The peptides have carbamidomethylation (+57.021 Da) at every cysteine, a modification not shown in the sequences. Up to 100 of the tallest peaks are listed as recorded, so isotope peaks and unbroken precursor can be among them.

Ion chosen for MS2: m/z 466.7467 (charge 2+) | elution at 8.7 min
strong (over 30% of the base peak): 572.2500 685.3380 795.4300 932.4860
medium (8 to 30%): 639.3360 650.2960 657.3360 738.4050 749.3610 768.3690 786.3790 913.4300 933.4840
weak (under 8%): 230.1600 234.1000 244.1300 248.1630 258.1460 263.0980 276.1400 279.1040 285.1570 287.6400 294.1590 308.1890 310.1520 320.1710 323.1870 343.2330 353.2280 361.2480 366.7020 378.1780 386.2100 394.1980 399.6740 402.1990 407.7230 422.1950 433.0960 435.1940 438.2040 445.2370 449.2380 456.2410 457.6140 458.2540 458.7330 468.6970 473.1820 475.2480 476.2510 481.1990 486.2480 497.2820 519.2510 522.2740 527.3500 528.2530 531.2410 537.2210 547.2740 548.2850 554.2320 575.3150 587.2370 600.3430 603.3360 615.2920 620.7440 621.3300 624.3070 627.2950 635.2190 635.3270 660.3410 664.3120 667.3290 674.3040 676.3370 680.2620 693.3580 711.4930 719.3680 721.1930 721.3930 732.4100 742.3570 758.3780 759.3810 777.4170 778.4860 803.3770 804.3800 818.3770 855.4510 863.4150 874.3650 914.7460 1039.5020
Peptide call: HGVYDITK, probability 0.99
PTMs: none | Monoisotopic mass: 931.4763 Da | Intensity explained: 68% | Backbone bonds with an ion: 6 of 7 | Source protein: Sulfite oxidase (L914_19414, W2FU31) | Residues: 103-110 | Protein's organism: Phytophthora nicotianae | Neutral mass: 931.479 Da
Fragment ions: 248.1630 y2 | 276.1400 b3-H2O | 294.1590 b3 | 320.1710 y5++ | 343.2330 y3-H2O | 361.2480 y3 | 458.2540 y4-H2O | 554.2320 b5-H2O | 572.2500 b5 | 621.3300 y5-H2O | 639.3360 y5 | 657.3360 a6 | 667.3290 b6-H2O | 685.3380 b6 | 721.3930 y6-NH3 | 738.4050 y6 | 768.3690 b7-H2O | 777.4170 y7-H2O | 786.3790 b7 | 795.4300 y7 | 932.4860 precursor | 933.4840 precursor 13C

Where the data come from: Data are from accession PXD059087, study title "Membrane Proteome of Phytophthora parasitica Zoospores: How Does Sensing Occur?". Organism(s): Phytophthora nicotianae. Sample conditions: material: zoospore flagella membrane fraction; time: zoospore stage; medium: V8 liquid medium, then 2% water agar for 7 days, zoospores released in water; extract: membrane-enriched (Mem-PER), SDS-PAGE gel band in-gel tryptic digest. Enzymatic digestion was performed using trypsin. Spectra were acquired on timsTOF Pro.